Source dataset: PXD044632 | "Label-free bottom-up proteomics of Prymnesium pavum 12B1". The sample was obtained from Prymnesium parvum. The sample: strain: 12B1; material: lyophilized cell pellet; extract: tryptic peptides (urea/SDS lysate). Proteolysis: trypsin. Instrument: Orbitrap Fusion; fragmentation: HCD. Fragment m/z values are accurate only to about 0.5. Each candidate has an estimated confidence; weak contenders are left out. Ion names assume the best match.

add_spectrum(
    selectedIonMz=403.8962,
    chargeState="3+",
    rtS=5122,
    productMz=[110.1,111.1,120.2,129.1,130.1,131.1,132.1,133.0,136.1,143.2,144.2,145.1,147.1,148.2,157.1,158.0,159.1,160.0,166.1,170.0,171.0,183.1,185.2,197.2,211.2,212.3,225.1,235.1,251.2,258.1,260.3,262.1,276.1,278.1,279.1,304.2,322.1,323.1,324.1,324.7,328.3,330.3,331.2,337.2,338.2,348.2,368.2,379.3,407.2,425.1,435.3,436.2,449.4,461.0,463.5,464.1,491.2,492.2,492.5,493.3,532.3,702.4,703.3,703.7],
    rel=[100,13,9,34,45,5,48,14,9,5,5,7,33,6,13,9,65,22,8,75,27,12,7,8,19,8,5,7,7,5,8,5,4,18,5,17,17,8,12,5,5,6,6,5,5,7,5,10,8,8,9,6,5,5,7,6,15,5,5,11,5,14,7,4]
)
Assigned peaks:
| m/z | ion |
|---|---|
| 110.1 | immonium H |
| 129.1 | y1-H2O |
| 130.1 | y1-NH3 or b2²⁺ |
| 147.1 | y1 |
| 159.1 | immonium W |
| 258.1 | b2 |
| 278.1 | y2 |
| 379.3 | y3 |
| 532.3 | b9²⁺ |
| 702.4 | y6 |
| 703.3 | y6 iso1 |
Leading candidate: WALHPLLTMK (98%)
Modified residues: none
Error: -6.0 ppm
Source protein: CHK kinase-like domain-containing protein (AB1Y20_002776, A0AB34JC41)
Taxon: Prymnesium parvum
Observed mass: 1208.667 Da